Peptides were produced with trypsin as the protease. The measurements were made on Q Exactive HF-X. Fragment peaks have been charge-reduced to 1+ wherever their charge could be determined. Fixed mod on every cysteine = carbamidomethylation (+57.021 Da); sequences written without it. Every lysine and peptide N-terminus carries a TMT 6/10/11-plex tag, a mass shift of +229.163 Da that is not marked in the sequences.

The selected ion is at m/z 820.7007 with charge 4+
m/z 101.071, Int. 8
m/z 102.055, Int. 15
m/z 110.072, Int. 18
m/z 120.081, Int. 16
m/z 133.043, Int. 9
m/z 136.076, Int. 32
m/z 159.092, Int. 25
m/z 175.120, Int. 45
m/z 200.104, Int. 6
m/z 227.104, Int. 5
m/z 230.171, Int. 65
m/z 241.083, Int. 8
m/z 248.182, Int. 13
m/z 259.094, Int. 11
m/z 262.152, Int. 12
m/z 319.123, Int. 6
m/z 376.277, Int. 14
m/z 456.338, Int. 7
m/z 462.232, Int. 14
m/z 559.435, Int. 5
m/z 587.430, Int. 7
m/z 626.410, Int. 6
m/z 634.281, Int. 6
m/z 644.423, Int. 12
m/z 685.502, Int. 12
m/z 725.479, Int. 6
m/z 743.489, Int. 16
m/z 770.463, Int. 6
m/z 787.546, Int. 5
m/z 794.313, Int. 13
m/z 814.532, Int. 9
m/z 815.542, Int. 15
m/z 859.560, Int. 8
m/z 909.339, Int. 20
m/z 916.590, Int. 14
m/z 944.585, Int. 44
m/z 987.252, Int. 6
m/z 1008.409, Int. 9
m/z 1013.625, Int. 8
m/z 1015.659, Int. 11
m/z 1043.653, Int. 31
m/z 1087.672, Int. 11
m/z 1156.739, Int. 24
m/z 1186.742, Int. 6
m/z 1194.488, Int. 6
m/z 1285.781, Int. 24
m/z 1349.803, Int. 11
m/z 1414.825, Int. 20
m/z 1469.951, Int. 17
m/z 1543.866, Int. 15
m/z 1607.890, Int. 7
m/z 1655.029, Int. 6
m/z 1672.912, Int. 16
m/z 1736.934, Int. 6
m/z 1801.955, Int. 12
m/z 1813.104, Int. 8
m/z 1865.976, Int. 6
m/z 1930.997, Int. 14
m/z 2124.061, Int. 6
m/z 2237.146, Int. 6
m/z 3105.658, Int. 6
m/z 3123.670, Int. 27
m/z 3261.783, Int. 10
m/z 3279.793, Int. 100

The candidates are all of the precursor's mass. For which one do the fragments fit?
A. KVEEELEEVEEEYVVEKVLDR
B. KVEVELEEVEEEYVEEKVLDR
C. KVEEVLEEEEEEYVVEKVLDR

Candidate C, KVEEVLEEEEEEYVVEKVLDR. The number of matched b and y ions is 15 for A, 12 for B and 22 for C.

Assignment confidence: confident
Ions assigned:
y1: 175.120
y5: 859.560
y7: 1087.672
y8: 1186.742
y9: 1349.803
y11: 1607.890
y12: 1736.934
y13: 1865.976
y15: 2124.061
y16: 2237.146
b1: 587.430
b3: 815.542
b4: 944.585
b5: 1043.653
b6: 1156.739
b7: 1285.781
b8: 1414.825
b9: 1543.866
b10: 1672.912
b11: 1801.955
b12: 1930.997
b20: 3105.658
a1: 559.435
a3: 787.546
a4: 916.590
a5: 1015.659
precursor: 3279.793
Imm-E: 102.055
Imm-Y: 136.076
tag ion: 230.171